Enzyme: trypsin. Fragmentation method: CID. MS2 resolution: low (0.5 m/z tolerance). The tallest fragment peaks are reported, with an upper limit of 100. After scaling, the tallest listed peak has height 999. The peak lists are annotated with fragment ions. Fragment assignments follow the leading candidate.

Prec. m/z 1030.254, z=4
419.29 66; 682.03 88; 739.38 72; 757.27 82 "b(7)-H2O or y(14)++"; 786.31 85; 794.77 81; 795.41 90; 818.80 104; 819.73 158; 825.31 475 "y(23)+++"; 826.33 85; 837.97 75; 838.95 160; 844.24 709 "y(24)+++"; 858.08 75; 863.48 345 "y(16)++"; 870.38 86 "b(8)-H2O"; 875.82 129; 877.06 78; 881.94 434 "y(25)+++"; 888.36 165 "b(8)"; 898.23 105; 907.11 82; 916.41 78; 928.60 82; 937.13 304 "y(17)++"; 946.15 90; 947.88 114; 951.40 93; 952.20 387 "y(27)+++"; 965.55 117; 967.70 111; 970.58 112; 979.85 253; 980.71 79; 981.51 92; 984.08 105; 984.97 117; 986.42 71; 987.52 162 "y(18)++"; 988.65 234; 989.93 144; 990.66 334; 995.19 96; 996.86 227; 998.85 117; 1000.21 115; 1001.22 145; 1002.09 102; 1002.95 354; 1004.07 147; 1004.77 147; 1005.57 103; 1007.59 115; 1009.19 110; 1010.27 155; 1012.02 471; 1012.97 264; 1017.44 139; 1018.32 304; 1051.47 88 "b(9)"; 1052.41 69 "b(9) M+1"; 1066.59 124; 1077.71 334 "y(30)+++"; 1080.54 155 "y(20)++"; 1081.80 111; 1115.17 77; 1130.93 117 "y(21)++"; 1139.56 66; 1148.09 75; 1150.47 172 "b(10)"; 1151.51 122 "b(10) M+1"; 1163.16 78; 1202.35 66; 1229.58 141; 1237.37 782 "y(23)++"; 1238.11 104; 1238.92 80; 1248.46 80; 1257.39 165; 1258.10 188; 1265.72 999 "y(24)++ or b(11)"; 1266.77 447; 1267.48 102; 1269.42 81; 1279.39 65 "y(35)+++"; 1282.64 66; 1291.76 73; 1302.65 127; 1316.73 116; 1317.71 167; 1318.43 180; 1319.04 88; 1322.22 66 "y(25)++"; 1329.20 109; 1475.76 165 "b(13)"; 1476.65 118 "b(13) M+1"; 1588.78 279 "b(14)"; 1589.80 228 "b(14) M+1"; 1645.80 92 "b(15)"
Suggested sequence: NPAYLDTLYVDPLIGPDTVSTM[+15.9949]PDQALDAFIDHGTVAR - 0.90
Elemental formula: C183H281N45O61S
Bonds covered: 13 of 37
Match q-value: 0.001
Observed mass: 4116.987 Da
Order not fixed by the main ion series: N1-A3, Y4-L8, P12-L13, P16-D17, V19-S20, P23-R38